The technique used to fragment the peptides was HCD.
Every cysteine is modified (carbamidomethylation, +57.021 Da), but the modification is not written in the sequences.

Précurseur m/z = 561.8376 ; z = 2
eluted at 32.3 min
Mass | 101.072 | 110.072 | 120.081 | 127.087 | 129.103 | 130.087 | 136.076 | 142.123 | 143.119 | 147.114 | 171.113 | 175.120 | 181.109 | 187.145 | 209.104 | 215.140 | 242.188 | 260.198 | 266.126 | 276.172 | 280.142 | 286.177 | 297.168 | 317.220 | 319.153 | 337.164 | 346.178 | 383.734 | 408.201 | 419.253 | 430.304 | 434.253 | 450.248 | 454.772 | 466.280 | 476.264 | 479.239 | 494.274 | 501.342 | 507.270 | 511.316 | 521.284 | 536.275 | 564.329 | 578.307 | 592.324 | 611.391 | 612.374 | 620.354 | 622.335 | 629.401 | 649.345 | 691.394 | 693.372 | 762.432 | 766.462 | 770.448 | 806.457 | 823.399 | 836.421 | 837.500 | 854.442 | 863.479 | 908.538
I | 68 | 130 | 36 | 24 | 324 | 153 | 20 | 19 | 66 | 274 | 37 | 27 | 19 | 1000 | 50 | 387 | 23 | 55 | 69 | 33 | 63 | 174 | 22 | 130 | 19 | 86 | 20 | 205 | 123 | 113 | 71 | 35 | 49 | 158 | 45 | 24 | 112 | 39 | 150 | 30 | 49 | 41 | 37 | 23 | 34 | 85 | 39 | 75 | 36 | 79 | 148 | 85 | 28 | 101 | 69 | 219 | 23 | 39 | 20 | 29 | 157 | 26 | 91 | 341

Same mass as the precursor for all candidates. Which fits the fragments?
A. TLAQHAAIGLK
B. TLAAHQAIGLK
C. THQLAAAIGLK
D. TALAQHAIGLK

Candidate B. b and y ions matched: 16 for A, 20 for B, 10 for C and 15 for D.

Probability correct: 0.99
Fragment ions: 187.145: a2, 215.140: b2, 908.538: y9, 129.103: y1-H2O, 147.114: y1, 766.462: y7, 383.734: y7++, 286.177: b3, 454.772: y9++, 837.500: y8, 130.087: y1-NH3, 501.342: y5, 629.401: y6, 317.220: y3, 110.072: imm. H, 408.201: internal AAHQ, 419.253: y8++, 693.372: b7, 863.479: b9, 337.164: internal AHQ, 622.335: b6, 612.374: y6-NH3, 430.304: y4, 266.126: internal HQ, 101.072: imm. Q, 143.119: internal IG-CO, 280.142: internal AAH, 260.198: y2, 209.104: internal AH, 450.248: internal HQAI, 511.316: y10++, 466.280: a5, 494.274: b5, 806.457: b8, 171.113: internal IG, 476.264: b5-H2O, 242.188: y2-H2O, 181.109: internal AH-CO